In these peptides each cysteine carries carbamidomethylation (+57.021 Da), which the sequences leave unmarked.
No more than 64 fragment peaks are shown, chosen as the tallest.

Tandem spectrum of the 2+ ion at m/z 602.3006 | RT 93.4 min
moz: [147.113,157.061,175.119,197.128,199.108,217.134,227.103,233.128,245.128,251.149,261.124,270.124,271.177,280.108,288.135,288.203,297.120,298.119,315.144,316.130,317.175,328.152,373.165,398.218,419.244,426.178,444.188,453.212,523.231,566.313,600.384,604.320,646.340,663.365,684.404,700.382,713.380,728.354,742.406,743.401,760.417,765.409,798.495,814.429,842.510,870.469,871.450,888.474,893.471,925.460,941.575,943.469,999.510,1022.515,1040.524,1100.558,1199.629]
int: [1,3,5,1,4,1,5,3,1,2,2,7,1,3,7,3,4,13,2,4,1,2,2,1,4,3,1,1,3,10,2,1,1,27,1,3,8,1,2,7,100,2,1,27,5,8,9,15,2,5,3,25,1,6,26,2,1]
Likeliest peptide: YPETFFMLR
Conf.: probable
Formula: C58H82N12O14S
Calculated mass: 1202.5794 Da
Error: +6.0 ppm
Matched intensity: 33%
Bonds covered: 8 of 8
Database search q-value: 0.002
Neutral mass: 1202.587 Da
Fragment annotation: y1 at 175.119, y2 at 288.203, y3 at 419.244, y4 at 566.313, y5 at 713.380, y6 at 814.429, y7 at 943.469, y8 at 1040.524, b2 at 261.124, y2-NH3 at 271.177, y7-H2O at 925.460, y8-H2O at 1022.515, a2 at 233.128, int(PET) at 328.152

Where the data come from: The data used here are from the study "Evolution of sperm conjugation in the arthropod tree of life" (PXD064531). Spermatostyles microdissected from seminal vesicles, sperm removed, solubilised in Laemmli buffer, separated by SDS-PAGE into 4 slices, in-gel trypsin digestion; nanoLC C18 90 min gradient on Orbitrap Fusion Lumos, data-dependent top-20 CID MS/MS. The sample: organism: Cuerna striata; material: spermatostyles (pooled from several males); extract: SDS-PAGE gel slice, in-gel tryptic digest; fraction: gel slice 2. Protein cleavage by trypsin. Tandem mass spectra were obtained on Orbitrap Fusion Lumos.